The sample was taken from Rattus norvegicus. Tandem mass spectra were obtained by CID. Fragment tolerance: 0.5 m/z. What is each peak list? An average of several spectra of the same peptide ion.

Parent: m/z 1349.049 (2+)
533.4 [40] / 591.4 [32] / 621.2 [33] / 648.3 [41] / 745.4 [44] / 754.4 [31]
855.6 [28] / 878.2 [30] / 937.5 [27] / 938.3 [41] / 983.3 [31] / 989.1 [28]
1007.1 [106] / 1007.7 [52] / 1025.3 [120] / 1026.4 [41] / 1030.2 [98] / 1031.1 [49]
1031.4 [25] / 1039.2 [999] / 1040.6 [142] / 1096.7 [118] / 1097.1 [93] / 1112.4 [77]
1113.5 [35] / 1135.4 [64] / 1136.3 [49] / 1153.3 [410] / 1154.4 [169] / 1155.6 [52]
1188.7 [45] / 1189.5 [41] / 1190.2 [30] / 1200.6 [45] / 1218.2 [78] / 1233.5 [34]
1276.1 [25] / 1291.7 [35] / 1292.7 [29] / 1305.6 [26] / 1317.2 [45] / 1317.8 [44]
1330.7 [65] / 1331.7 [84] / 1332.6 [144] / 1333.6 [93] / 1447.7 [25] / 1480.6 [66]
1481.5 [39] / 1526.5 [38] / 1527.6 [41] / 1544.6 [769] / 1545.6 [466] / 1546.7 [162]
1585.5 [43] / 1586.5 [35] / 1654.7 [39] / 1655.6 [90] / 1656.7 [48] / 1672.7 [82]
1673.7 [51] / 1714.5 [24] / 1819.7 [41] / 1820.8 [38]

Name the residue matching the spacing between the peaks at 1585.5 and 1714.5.
The separation is 129.0, consistent with glutamate (E) at residue mass 129.0.

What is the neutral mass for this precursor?
Applying (m/z − 1.00728) × 2 yields 2696.083 Da.

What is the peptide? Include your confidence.
#1 DFGWDPC(+57.02)FQPDGYEQTYAEM(+15.99)PK [99%]

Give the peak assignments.
621.2 b5 | 754.4 y6 | 878.2 b7 | 983.3 y8 | 1025.3 b8 | 1026.4 b8 iso1 | 1039.2 y17 2+ | 1096.7 y18 2+ | 1112.4 y9 | 1113.5 y9 iso1 | 1135.4 b9-H2O | 1153.3 b9 | 1154.4 b9 iso1 | 1233.5 b10-NH3 | 1332.6 y11 | 1333.6 y11 iso1 | 1526.5 y13-H2O | 1527.6 y13-NH3 | 1544.6 y13 | 1545.6 y13 iso1 | 1585.5 b13 | 1586.5 b13 iso1 | 1654.7 y14-H2O | 1655.6 y14-NH3 | 1656.7 y14-NH3 iso1 | 1672.7 y14 | 1673.7 y14 iso1 | 1714.5 b14 | 1819.7 y15 | 1820.8 y15 iso1